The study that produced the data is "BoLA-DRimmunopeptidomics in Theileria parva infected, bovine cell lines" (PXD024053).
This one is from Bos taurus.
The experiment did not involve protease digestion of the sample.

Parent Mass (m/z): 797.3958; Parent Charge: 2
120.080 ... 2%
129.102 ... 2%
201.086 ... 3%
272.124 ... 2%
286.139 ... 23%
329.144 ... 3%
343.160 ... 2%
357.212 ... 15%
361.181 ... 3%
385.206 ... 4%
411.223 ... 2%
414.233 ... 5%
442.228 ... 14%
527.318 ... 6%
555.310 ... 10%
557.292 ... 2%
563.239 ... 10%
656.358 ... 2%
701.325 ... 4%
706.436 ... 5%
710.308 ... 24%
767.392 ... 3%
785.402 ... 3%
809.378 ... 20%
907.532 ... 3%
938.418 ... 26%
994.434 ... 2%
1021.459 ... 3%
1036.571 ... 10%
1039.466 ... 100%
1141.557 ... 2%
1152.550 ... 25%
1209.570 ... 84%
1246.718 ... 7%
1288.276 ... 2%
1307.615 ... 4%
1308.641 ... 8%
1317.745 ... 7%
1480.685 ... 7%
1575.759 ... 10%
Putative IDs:
  LGDVGITEVFSDRAD (prob. 99%)
Monoisotopic mass: 1592.7682 Da; Precursor mass error: +5.5 ppm; Share of listed intensity explained: 86%; Measured neutral mass: 1592.777 Da
Peak identities: y3 at 361.18, y5 at 563.24, y6 at 710.31, y7 at 809.38, y8 at 938.42, y9 at 1039.47, y10 at 1152.55, y11 at 1209.57, y12 at 1308.64, y14 at 1480.69, b3 at 286.14, b4 at 385.21, b5 at 442.23, b6 at 555.31, b7 at 656.36, b8 at 785.40, y9-H2O at 1021.46, b8-H2O at 767.39, a4 at 357.21, a5 at 414.23, a6 at 527.32, internal-GDV at 272.12, internal-GDVG at 329.14, imm F at 120.08